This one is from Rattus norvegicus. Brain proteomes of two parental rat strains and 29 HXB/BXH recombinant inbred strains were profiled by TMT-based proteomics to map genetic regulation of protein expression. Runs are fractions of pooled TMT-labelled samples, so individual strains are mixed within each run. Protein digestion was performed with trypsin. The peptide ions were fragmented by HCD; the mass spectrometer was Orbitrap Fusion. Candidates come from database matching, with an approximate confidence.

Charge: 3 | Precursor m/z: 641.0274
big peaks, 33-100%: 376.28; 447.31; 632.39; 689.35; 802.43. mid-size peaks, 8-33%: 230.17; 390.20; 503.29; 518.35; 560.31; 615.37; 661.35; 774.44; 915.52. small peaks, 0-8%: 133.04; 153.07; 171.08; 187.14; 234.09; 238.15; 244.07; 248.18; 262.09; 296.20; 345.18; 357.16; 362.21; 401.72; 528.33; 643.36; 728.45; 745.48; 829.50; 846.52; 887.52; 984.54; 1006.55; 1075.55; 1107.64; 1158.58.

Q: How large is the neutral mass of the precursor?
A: Using (m/z − 1.00728) × 3, the mass is 1920.060 Da.

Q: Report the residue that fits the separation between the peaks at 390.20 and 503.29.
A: It works out to 113.09, which fits leucine or isoleucine (L/I) (residue mass 113.08).

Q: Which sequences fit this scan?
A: [+229.1629]-C[+57.0215]LGELIC[+57.0215]TLNAAK[+229.1629] - very high, 99%

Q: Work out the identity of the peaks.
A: 376.28 [y1]; 447.31 [y2]; 518.35 [y3]; 632.39 [y4]; 745.48 [y5]; 846.52 [y6]; 1006.55 [y7]; 390.20 [b1]; 503.29 [b2]; 560.31 [b3]; 689.35 [b4]; 802.43 [b5]; 915.52 [b6]; 1075.55 [b7]; 615.37 [y4-17]; 728.45 [y5-17]; 829.50 [y6-17]; 1158.58 [b8-18]; 362.21 [a1]; 661.35 [a4]; 774.44 [a5]; 887.52 [a6]; 234.09 [int(C[+57.0215]T-28)]; 244.07 [int(C[+57.0215]T-18)]; 262.09 [int(C[+57.0215]T)]; 133.04 [C(cam) immonium]; 230.17 [cleaved tag]

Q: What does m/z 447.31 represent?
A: At m/z 447.31 the ion is y2, which denotes the last 2 residues (AK), charge 1+.

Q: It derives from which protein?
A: Triosephosphate isomerase (Tpi1, P48500), residues 21 to 33; the same sequence is also encoded elsewhere (other genes: 3).

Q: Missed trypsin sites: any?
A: None present.

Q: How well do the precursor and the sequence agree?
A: A theoretical m/z of 641.0266 puts the error at +1.3 ppm.